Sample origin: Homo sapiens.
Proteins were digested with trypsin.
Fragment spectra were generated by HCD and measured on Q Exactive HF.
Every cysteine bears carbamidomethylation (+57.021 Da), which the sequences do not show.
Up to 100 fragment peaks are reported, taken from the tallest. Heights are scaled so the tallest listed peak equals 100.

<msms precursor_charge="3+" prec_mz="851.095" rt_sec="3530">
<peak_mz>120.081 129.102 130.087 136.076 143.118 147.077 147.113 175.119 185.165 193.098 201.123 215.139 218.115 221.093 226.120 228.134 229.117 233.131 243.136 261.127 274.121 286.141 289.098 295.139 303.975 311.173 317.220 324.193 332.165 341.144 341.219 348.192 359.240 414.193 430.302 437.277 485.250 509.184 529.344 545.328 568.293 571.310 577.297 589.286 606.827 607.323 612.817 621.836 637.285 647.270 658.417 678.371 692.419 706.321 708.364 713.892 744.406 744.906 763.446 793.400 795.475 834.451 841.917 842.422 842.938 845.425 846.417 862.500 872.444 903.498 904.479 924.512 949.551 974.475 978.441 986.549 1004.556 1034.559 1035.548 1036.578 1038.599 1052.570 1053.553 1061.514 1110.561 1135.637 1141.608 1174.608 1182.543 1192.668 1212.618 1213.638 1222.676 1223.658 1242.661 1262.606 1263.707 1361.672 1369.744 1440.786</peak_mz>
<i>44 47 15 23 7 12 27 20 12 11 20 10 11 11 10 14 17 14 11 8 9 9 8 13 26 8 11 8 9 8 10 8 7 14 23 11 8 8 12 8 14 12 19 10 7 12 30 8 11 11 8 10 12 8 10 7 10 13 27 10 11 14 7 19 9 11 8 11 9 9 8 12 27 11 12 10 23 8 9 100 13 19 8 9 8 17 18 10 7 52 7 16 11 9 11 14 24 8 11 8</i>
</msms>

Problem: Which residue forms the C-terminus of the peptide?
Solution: Lysine, K.

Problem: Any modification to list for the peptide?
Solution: No, none to report.

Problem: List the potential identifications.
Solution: KNNFSDTGNFGFGIQEHIDLGIK [0.99]

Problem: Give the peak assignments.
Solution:
  129.102 y1-H2O
  120.081 immonium F
  147.113 y1
  430.302 y4
  1052.570 y9
  130.087 y1-NH3
  924.512 y8
  978.441 b9
  1222.676 y11
  795.475 y7
  845.425 precursor-NH3 3+
  1369.744 y12
  317.220 y3
  226.120 b2-NH3
  1035.548 y9-NH3
  545.328 y5
  706.321 b6
  658.417 y6
  1034.559 y9-H2O
  713.892 y13 2+